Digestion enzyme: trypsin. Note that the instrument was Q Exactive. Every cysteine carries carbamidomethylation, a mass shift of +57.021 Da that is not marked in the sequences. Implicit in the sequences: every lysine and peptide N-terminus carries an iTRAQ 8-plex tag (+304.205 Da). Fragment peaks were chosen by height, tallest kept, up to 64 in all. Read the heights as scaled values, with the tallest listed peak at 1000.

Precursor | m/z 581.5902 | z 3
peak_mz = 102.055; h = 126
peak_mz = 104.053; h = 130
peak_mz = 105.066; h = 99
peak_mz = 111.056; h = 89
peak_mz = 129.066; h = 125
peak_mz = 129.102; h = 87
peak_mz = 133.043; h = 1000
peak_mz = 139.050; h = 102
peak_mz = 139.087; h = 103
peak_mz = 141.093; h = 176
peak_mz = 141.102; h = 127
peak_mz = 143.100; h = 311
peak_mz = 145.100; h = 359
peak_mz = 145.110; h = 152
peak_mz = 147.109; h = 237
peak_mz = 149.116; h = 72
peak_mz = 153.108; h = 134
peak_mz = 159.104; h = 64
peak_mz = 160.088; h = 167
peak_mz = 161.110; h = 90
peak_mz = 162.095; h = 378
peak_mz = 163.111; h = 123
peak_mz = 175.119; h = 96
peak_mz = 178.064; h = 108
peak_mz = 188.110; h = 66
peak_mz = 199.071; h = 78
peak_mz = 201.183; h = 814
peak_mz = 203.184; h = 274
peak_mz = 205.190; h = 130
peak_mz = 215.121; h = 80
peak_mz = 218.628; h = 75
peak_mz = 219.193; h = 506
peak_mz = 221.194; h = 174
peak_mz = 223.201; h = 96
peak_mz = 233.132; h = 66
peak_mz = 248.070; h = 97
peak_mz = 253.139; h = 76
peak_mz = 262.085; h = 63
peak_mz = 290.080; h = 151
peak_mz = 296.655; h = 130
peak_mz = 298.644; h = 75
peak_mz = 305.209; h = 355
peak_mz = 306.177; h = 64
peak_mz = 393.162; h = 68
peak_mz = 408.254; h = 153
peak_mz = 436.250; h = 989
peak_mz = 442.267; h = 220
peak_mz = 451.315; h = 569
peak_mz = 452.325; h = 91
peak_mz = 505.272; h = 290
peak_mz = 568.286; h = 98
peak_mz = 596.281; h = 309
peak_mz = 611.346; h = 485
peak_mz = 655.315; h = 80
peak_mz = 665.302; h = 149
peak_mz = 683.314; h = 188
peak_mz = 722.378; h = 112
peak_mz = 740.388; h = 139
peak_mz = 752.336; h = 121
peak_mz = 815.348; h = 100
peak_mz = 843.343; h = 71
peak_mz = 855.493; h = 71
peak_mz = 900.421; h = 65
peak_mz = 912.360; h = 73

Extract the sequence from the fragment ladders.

Precursor (3+) at m/z 581.5902: neutral mass 1741.749 Da.

y ladder from the C-terminus, baseline water + proton = 19.018:
y1 451.315: +432.297 = K(+304.21)
y2 611.346: +160.031 = C(+57.02)
y3 740.388: +129.042 = E
y4 900.421: +160.033 = C(+57.02)
From the last y ion to the whole peptide (MH+): 842.34 = an unread stretch

Beginning at a proton (1.007), read the b ions from the N-terminus:
b1 436.250: +435.243 = M with the terminal +304.21
b2 596.281: +160.031 = C(+57.02)
b3 683.314: +87.033 = S
b4 843.343: +160.029 = C(+57.02)

The match is MCSCCECK (calculated mass 1741.754 Da).

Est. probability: 99%
Explained peaks:
mz,ion
102.055,E immonium
104.053,M immonium
133.043,C(cam) immonium
305.209,cleaved tag
306.177,y2++
408.254,a1
436.250,b1
451.315,y1
568.286,a2
596.281,b2
611.346,y2
655.315,a3
665.302,b3-H2O
683.314,b3
722.378,y3-H2O
740.388,y3
815.348,a4
843.343,b4
900.421,y4